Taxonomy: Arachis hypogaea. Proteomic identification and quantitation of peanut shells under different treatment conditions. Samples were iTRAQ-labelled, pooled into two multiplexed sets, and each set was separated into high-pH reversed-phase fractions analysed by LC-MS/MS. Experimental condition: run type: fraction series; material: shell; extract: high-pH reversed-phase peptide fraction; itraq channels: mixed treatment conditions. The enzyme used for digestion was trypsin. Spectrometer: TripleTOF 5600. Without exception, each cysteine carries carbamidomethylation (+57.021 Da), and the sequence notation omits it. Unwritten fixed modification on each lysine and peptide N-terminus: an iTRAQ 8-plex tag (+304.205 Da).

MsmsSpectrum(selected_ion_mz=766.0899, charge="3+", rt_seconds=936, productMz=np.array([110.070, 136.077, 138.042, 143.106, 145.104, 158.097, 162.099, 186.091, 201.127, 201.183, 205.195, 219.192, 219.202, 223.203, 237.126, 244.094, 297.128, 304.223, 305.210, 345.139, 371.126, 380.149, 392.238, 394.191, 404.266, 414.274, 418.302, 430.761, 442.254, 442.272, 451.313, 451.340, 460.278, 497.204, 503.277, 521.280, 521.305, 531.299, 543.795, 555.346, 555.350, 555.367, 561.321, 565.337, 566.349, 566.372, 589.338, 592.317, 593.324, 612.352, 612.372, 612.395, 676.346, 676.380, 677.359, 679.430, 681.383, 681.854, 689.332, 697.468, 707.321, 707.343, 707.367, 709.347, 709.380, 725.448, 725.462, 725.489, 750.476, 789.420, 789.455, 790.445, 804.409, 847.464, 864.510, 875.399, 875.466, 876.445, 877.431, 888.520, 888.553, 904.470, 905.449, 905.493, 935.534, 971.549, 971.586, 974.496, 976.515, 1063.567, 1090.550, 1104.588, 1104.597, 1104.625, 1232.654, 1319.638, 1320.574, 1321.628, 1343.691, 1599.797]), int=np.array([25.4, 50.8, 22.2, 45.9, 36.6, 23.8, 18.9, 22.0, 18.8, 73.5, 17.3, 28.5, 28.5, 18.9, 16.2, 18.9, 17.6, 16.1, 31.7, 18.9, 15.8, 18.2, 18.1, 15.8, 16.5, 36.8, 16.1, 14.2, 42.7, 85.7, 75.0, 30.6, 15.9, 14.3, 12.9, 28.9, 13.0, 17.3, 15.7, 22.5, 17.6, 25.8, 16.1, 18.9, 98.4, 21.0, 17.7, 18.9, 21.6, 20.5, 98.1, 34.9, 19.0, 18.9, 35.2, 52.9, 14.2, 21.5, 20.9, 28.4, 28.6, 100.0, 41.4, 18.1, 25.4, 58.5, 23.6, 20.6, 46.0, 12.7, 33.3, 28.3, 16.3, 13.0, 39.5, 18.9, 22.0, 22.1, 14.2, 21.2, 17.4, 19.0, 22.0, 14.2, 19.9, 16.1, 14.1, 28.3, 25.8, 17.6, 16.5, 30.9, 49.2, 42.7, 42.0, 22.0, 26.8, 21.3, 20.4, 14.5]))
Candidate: HLGIYTDQEANAIDK
Match confidence: 0.99
Alternatives: none
PTMs: only the fixed ones | Calculated monoisotopic mass: 2295.2320 Da | Precursor mass error: +6.9 ppm | Backbone bonds with an ion: 13 of 14 | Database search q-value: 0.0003 | Measured neutral mass: 2295.248 Da
Fragment annotation: 566.35 y(2); 612.37 b(3); 442.27 b(1); 451.31 y(1); 679.43 y(3); 136.08 imm(Y); 1104.60 b(7); 750.48 y(4); 1232.65 b(8); 864.51 y(5); 414.27 a(1); 305.21 tag ion; 697.47 a(4); 110.07 imm(H); 725.46 b(4); 888.52 b(5); 1343.69 b(9)-H2O; 935.53 y(6); 345.14 TDQ internal; 555.35 b(2); 971.55 b(6)-H2O; 543.80 b(7)-H2O++; 1599.80 b(12)-H2O